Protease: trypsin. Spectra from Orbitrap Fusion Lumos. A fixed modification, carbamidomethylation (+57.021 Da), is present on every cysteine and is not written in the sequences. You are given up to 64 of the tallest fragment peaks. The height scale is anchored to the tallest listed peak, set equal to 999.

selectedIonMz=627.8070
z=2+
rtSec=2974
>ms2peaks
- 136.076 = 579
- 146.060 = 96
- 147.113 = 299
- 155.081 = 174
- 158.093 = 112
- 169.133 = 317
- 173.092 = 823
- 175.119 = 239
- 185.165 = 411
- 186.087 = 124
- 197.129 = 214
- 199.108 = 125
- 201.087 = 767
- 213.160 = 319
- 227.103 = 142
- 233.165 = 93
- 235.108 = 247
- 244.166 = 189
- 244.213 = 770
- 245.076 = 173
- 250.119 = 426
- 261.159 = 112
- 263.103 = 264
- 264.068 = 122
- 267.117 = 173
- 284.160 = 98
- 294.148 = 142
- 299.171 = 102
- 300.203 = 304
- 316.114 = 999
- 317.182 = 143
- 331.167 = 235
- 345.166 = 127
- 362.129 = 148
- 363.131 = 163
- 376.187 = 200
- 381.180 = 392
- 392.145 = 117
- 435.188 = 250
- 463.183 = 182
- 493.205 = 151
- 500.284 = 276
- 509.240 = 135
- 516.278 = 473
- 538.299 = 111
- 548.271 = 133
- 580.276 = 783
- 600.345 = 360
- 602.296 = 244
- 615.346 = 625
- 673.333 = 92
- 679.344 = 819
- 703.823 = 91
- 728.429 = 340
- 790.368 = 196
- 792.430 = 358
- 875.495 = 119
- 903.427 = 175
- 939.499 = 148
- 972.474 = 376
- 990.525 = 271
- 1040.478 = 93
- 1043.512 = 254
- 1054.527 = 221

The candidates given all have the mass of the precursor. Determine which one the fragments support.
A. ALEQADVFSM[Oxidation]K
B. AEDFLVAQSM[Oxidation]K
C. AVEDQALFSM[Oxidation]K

Option B, AEDFLVAQSM[Oxidation]K. Matched fragment ions of the b and y series: 3 for A, 12 for B and 3 for C.

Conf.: 0.99
Fragment annotation: {"147.113": "y1+", "294.148": "y2+", "381.180": "y3+", "509.240": "y4+", "580.276": "y5+", "679.344": "y6+", "792.430": "y7+", "939.499": "y8+", "1054.527": "y9+", "201.087": "b2+", "316.114": "b3+", "463.183": "b4+", "317.182": "y3-CH4SO+", "516.278": "y5-CH4SO+", "615.346": "y6-CH4SO+", "331.167": "y6-H2O++", "728.429": "y7-CH4SO+", "875.495": "y8-CH4SO+", "990.525": "y9-CH4SO+", "173.092": "a2+", "435.188": "a4+", "299.171": "internal-VAQ", "363.131": "internal-QSM[Oxidation]", "376.187": "internal-DFL", "392.145": "internal-EDF"}